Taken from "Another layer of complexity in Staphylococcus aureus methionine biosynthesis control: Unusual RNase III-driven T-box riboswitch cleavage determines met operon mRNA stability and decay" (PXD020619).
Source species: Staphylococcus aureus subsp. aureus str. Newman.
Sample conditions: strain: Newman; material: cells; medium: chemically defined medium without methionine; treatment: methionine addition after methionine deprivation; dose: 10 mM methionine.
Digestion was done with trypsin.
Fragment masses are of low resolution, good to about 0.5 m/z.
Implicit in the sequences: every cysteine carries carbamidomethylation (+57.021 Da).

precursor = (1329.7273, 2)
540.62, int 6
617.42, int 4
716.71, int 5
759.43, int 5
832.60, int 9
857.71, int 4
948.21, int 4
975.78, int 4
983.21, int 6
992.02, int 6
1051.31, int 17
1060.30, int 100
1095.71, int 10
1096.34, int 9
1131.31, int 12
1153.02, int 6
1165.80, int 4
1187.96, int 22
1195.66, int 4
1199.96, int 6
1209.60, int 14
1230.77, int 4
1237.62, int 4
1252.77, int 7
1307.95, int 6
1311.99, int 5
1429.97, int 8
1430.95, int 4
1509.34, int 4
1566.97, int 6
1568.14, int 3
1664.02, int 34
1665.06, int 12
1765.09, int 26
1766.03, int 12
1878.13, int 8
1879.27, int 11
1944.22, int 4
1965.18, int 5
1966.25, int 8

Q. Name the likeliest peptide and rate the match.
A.
1. GQVLAAPGSITPHTEFK[Label:13C(6)15N(2)]AEVYVLSK[Label:13C(6)15N(2)]: 99%

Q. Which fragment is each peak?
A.
540.62 b6
617.42 y5
716.71 y6
832.60 y14^2
983.21 y17^2
1051.31 y19-H2O^2
1060.30 y19^2
1095.71 y20^2
1131.31 y21^2
1187.96 y22^2
1199.96 y10
1209.60 b23^2
1252.77 b24^2
1429.97 y12
1430.95 y12 M+1
1566.97 y13
1568.14 y13 M+1
1664.02 y14
1665.06 y14 M+1
1765.09 y15
1766.03 y15 M+1
1878.13 y16
1879.27 y16 M+1
1965.18 y17